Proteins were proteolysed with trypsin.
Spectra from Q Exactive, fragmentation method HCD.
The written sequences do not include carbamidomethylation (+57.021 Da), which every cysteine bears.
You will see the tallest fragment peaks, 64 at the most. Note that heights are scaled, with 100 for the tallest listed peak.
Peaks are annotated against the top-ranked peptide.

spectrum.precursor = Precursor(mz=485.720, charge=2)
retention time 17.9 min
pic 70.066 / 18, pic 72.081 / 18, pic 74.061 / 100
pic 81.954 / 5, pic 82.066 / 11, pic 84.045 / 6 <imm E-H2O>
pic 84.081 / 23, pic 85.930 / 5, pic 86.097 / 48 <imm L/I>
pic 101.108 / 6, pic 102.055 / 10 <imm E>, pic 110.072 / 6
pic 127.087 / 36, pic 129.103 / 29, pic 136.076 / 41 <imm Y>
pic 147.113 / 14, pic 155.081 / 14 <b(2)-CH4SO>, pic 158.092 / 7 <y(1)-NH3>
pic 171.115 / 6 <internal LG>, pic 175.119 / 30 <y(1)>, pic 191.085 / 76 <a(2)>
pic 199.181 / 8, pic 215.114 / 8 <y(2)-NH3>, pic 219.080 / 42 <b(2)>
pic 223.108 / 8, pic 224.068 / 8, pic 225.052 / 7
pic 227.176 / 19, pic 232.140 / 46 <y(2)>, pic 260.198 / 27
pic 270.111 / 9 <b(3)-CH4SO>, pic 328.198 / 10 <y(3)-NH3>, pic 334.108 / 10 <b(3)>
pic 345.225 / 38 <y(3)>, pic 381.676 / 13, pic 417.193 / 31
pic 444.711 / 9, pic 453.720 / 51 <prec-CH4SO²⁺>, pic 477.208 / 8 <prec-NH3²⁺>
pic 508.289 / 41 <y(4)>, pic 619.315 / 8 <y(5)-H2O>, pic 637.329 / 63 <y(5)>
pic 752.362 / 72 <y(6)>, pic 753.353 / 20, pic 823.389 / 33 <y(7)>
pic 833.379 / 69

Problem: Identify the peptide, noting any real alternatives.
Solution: M[Oxidation]ADEYLGR (prob. 99%)

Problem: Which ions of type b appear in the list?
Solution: b2 and b3.